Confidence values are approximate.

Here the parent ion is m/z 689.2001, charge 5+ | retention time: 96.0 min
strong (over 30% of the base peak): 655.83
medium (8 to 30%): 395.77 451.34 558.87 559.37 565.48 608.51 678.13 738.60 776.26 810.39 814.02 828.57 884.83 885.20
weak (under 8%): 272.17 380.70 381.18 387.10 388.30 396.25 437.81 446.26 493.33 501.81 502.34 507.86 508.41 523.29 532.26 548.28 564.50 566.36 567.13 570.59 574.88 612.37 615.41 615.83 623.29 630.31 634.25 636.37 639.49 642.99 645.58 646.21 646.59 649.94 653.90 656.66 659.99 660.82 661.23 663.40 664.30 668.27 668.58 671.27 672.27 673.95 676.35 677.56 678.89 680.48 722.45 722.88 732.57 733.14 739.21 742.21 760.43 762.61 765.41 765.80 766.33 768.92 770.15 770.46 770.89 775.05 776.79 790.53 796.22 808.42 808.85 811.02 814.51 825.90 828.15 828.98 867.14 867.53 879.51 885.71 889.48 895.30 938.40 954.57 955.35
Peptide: [Acetyl]-ATLK[TMTpro]DQLIYNLLK[TMTpro]EEQTPQNK[TMTpro] (99%)
Modifications: acetylation on the N-terminus, a TMTpro tag on K4, a TMTpro tag on K13 and a TMTpro tag on K21; Molecular formula: C136[13C]21H260N32[15N]6O46; Precursor mass error: -1.7 ppm; Matched intensity: 25%; Backbone bonds with an ion: 7 of 20; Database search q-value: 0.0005; Protein match: L-lactate dehydrogenase A chain (LDHA, P00338); Organism: Homo sapiens; Residues the ladder does not order: A1-Q6, Y9-L11, L12-T17, P18-Q19
Fragment matches:
558.87  b7++
885.20  b17+++
738.60  y13+++
776.26  y14+++
451.34  y1
395.77  y4++
814.02  y15+++
608.51  y10+++
810.39  b11++
565.48  y2
790.53  y4
566.36  y2 M+1

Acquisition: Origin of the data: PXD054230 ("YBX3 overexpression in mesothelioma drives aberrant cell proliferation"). Sample species: Homo sapiens. Digestion protease: trypsin. Which instrument and fragmentation? Orbitrap Fusion Lumos and CID. Expect fragment mass errors of up to 0.5 m/z.